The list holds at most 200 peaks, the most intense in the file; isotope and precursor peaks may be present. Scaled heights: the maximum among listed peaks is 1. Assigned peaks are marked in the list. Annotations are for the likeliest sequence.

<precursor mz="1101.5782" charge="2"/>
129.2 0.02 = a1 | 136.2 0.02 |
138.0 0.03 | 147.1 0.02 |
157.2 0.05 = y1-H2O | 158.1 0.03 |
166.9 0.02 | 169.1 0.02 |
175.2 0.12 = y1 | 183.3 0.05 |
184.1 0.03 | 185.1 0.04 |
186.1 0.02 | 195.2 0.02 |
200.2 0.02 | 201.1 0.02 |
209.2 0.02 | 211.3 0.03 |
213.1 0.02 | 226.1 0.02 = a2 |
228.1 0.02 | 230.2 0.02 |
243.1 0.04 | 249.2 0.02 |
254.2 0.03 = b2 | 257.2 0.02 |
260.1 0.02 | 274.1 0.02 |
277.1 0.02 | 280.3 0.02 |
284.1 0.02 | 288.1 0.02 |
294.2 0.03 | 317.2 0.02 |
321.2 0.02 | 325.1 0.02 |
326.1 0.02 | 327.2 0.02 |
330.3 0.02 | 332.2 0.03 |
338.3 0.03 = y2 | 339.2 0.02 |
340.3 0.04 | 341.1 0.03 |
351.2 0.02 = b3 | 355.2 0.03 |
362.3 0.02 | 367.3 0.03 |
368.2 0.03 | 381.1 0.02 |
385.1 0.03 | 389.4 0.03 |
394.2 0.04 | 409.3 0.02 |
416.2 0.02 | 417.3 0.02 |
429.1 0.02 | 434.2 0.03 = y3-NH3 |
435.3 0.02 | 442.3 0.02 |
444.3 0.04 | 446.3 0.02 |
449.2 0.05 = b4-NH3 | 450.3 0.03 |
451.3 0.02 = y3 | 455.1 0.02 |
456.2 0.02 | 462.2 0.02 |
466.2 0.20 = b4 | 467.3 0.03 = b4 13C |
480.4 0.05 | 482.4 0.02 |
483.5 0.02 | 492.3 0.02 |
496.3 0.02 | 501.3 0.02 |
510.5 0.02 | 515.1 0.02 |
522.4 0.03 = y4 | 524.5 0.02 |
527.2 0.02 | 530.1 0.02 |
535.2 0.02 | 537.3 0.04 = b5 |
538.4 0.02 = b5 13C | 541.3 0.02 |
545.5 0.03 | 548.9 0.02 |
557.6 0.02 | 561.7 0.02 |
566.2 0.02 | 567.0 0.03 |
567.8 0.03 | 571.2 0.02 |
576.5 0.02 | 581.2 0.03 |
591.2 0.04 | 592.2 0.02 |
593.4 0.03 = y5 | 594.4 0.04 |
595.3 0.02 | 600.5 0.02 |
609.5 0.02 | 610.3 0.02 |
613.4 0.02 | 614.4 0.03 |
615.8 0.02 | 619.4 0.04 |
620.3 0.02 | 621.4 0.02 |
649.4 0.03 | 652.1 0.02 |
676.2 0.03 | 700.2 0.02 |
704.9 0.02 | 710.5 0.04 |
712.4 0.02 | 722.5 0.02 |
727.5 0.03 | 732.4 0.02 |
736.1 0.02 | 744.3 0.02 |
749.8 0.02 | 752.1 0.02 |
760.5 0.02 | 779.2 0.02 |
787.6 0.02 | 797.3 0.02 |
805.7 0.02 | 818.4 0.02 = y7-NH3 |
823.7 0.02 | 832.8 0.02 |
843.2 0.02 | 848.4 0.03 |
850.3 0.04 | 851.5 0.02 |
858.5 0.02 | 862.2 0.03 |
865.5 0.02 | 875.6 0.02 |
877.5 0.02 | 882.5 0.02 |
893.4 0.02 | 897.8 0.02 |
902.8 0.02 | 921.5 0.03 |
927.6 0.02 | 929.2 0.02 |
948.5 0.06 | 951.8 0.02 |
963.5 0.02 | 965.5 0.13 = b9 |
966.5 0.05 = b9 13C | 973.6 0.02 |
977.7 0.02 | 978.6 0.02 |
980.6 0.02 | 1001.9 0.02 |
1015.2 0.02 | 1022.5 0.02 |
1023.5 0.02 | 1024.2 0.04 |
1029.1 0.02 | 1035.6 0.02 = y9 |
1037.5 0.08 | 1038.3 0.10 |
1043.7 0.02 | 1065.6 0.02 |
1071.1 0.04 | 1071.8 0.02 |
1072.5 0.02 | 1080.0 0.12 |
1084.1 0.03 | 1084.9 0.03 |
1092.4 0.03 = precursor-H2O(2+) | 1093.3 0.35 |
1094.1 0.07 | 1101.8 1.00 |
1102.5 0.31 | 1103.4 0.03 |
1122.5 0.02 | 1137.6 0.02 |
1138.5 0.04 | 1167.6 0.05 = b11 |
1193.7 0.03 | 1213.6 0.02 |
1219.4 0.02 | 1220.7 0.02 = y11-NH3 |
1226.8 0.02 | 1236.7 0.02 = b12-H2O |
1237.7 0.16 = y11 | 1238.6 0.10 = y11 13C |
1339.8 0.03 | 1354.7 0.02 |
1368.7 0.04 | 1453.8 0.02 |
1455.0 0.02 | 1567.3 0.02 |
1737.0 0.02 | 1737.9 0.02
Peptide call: RPPDAVLTDTTSLNQAALYR (confidence 0.99)
PTMs: none
Elemental formula: C95H156N28O32
Calculated mass: 2201.1440 Da
Error: -1.0 ppm
Intensity explained: 18%
Bonds covered: 11 of 19
Protein's organism: Homo sapiens
Measured neutral mass: 2201.142 Da
Peptide ends: one end was not made by the enzyme
Residues the ladder does not order: R1-P2, V6-D9, S12-Q15

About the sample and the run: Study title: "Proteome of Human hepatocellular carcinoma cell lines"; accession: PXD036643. Derived from Homo sapiens. The sample: run type: fraction series; strain: HCCLM3; material: cultured cells; health: hepatocellular carcinoma; medium: DMEM with 10% fetal bovine serum; extract: whole-cell lysate tryptic peptides, high-pH reversed-phase fractionated; fraction: 5. Protease for the digest: trypsin. The fragmentation method was HCD, and the measurements were made on Q Exactive HF. Fragment tolerance: 0.5 m/z.